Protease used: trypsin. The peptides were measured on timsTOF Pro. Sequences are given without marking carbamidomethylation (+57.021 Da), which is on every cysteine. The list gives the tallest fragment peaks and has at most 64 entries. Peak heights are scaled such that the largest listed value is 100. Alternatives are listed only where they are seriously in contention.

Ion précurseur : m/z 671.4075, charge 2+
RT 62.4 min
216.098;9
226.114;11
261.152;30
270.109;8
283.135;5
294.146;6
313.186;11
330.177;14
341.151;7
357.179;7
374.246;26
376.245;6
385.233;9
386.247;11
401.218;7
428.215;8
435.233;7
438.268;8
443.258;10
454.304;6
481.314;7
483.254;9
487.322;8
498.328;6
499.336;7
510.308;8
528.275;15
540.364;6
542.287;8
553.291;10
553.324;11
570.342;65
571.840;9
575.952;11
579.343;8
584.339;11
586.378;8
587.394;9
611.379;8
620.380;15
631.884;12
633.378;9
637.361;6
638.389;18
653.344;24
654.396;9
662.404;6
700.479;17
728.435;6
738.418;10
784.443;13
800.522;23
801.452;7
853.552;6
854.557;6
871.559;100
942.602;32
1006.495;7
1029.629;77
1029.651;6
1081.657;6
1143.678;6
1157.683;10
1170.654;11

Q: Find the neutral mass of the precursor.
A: The value is 1340.800 Da, the product of (m/z − 1.00728) and 2.

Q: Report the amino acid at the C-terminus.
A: K = lysine.

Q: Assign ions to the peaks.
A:
- 261.152: y_2
- 487.322: y_4
- 800.522: y_7
- 871.559: y_8
- 942.602: y_9
- 1029.629: y_10
- 1157.683: y_11
- 579.343: y_11^2
- 313.186: b_3
- 542.287: b_6
- 1081.657: b_11
- 853.552: y_8-H2O
- 570.342: y_11-H2O^2
- 738.418: b_8-H2O
- 662.404: prec-H2O^2
- 216.098: internal-QS
- 854.557: y_8-H2O M+1

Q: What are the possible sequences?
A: ALQSAATIVLINK (99%)